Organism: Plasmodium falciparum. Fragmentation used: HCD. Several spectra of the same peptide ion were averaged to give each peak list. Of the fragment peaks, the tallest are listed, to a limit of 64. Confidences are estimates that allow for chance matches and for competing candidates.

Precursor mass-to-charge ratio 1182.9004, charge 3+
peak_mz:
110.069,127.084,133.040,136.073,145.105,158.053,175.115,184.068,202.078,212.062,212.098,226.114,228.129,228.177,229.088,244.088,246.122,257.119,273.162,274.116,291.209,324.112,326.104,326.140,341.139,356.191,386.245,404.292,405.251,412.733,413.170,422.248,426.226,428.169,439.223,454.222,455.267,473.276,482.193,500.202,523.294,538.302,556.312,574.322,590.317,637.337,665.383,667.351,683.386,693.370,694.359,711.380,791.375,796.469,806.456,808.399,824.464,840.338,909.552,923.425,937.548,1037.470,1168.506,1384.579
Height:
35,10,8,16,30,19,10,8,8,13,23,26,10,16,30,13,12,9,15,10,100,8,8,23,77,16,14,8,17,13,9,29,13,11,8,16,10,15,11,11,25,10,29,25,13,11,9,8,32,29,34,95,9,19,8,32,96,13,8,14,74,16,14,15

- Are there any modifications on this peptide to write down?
  Yes, specifically an iTRAQ 4-plex tag on the N-terminus, carbamidomethylation on C17 and an iTRAQ 4-plex tag on K29.

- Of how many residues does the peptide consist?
  Number of residues: 29.

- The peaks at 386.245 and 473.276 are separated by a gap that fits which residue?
  Measured gap 87.031 versus residue mass 87.032: a match to serine (S).

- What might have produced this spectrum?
  (itraq4)-QLSTHLLPNNSSPQDIC(cam)ISEMNDNGNTMK(itraq4) (confident)

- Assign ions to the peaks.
  immonium H 110.07, immonium C(cam) 133.04, intact tag 145.11, internal NS-H2O 184.07, internal NS 202.08, internal PN 212.10, internal PQ 226.11, internal NN 229.09, internal QD 244.09, internal IC(cam)-CO 246.12, b1 273.16, internal IC(cam) 274.12, y1 291.21, internal STH 326.14, internal PQD 341.14, b5^2 356.19, b2 386.25, b6^2 412.73, internal PNNS 413.17, y2 422.25, internal SPQD 428.17, internal LSTH 439.22, internal PQDI 454.22, b3-H2O 455.27, b3 473.28, internal PNNSS 500.20, y3 523.29, b4-H2O 556.31, b4 574.32, y4 637.34, a5 683.39, b5-H2O 693.37, y5 694.36, b5 711.38, y6-NH3 791.38, a6 796.47, b6-H2O 806.46, y6 808.40, b6 824.46, a7 909.55, y7 923.43, b7 937.55, y8 1037.47, y9 1168.51, y11 1384.58

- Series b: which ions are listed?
  b1, b2, b3, b4, b5, b6 and b7.